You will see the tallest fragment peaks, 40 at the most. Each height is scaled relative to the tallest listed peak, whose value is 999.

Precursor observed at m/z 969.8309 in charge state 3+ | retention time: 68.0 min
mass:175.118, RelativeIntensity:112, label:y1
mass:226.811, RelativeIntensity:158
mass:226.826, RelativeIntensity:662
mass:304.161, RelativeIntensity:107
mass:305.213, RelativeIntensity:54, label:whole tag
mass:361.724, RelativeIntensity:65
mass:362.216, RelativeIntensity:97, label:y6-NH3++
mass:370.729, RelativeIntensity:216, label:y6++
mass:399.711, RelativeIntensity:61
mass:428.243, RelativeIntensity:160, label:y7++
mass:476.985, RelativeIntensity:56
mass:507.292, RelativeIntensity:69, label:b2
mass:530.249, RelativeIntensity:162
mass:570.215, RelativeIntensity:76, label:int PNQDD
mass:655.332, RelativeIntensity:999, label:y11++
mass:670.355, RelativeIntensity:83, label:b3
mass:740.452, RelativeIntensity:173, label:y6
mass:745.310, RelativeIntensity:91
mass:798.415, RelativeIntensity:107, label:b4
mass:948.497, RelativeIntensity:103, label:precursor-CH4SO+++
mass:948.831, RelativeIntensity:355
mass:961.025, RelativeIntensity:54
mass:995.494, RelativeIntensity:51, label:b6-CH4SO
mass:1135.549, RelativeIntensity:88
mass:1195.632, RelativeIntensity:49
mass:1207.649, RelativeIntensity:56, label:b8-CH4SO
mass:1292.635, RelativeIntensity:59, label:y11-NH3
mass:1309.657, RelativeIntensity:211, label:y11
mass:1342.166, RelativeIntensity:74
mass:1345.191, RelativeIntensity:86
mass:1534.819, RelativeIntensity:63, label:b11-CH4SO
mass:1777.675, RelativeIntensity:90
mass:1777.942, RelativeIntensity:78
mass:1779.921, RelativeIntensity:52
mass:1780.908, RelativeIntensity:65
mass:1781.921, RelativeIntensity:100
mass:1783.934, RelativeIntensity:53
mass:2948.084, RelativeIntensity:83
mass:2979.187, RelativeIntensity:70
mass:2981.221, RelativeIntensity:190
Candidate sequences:
- [+304.2071]-AMYQNM[+15.9949]LVVIDPNQDDQPALRR (good)
Mods: a TMTpro tag on the N-terminus and oxidation on M6
Elemental formula: C118[13C]7H204N34[15N]2O39S2
Theoretical neutral mass: 2906.4703 Da
Precursor mass error: +0.2 ppm
Intensity explained: 49%
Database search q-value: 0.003
Residues the ladder does not order: A1-M2, N5-D11, P12-D15, Q17-R21

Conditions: Protease for the digest: trypsin. The mass spectrometer was Orbitrap Fusion Lumos.